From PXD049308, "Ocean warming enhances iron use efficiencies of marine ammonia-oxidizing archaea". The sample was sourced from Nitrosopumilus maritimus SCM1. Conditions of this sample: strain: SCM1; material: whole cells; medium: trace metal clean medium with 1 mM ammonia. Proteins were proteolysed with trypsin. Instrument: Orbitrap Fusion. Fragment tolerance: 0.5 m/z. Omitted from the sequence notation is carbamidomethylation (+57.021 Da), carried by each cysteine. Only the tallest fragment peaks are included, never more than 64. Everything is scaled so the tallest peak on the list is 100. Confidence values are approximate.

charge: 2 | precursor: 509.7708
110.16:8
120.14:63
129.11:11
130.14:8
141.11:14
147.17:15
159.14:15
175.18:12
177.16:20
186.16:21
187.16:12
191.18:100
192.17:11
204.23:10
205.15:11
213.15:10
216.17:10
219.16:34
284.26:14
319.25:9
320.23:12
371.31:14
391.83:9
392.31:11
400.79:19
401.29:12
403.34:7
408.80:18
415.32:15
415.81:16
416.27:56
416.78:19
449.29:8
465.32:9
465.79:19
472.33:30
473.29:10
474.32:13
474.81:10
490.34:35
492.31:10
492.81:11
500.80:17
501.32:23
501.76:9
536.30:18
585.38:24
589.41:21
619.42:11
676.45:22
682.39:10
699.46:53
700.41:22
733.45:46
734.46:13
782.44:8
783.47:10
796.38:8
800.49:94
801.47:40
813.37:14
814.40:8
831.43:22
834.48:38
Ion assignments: [(110.16, "Imm-H"), (120.14, "Imm-F"), (129.11, "y1-H2O"), (147.17, "y1"), (191.18, "a2"), (219.16, "b2"), (284.26, "y2"), (320.23, "b3"), (371.31, "y3"), (400.79, "y7^2"), (416.27, "b4-H2O"), (472.33, "y4"), (473.29, "y4 isotope"), (474.32, "y8^2"), (500.80, "precursor-H2O^2"), (585.38, "y5"), (682.39, "y6-NH3"), (699.46, "y6"), (700.41, "y6 isotope"), (782.44, "y7-H2O"), (783.47, "y7-NH3"), (800.49, "y7"), (801.47, "y7 isotope")]
Peptide: AFTNLTSHK
Posterior probability: 0.99
Elemental formula: C45H71N13O14; Calculated mass: 1017.5243 Da; Mass error: +2.7 ppm; Matched intensity: 52%; Cleavages seen: 8 of 8; Protein: Large ribosomal subunit protein uL4 (rpl4, A9A5J3); Location: 35-43; Species: Nitrosopumilus maritimus; Precursor neutral mass: 1017.527 Da; Order not shown by the fragments: none